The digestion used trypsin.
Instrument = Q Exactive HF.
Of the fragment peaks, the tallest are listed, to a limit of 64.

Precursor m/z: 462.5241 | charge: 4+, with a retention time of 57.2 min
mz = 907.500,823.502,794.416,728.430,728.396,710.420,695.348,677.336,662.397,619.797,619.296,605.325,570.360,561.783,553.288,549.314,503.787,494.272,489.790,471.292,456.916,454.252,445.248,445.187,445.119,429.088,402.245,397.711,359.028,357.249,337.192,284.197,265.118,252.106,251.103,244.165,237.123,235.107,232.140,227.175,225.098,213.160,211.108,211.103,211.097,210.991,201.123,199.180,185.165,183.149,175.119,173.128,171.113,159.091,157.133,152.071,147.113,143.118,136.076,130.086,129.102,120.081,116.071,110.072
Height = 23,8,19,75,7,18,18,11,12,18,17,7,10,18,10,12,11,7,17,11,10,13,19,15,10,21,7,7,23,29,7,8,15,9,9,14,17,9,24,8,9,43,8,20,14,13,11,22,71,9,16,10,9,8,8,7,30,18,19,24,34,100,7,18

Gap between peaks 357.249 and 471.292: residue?
The gap amounts to 114.043; the matching residue is asparagine (N) at residue mass 114.043.

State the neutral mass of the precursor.
1846.067 Da, found by subtracting 1.00728 from the m/z and multiplying the difference by 4.

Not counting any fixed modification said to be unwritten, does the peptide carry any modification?
No, none.

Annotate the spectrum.
y1 +K at 147.113; y3 +PI at 357.249; y4 +N at 471.292; y5 +V at 570.360; y7 +GT at 728.430; b2 +IV at 213.160; b3 +A at 284.197; b9 at 907.500; b9(2+) at 454.252; b10(2+) +V at 503.787; y1-18 at 129.102; y1-17 at 130.086; y7-18 at 710.420; y8-18 at 823.502; b9-18(2+) at 445.248; a2 at 185.165; Imm-H at 110.072

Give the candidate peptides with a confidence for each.
IVAVSHVSNVLGTVNPIK (0.99)